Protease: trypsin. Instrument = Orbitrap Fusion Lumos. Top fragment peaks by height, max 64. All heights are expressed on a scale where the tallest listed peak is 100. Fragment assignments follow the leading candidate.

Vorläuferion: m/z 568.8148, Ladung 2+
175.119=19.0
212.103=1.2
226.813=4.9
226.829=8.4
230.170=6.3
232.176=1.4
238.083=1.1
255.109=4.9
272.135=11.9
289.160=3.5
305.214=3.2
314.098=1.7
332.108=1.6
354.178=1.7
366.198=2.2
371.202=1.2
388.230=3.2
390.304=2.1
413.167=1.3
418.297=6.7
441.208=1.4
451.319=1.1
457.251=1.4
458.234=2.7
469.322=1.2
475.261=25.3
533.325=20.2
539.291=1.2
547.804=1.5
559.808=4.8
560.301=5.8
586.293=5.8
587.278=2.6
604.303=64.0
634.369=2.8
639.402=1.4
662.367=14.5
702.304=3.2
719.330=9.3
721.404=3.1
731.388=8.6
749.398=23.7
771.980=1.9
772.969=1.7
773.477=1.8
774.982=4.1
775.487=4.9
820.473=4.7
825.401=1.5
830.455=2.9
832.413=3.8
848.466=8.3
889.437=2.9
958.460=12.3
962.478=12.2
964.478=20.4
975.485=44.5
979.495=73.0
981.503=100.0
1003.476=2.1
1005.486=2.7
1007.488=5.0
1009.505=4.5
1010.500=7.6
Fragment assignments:
ion	m/z
y1	175.119
y2-17	272.135
y2	289.160
cleaved tag	305.214
int DES-18	314.098
int DES	332.108
y3-17	371.202
y3	388.230
a1	390.304
b1	418.297
y4-18	457.251
y4-17	458.234
y4	475.261
b2	533.325
p-18^2	559.808
p-17^2	560.301
y5-18	586.293
y5-17	587.278
y5	604.303
a3	634.369
b3	662.367
y6-17	702.304
y6	719.330
a4	721.404
b4-18	731.388
b4	749.398
a5	820.473
b5-18	830.455
b5	848.466
Sequences that fit:
  (tmtpro)-LDESVNR - very strong, 99%
Modifications: a TMTpro tag on the N-terminus; Calculated monoisotopic mass: 1135.6158 Da; Mass error: -0.7 ppm; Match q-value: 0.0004; Order taken from the database: none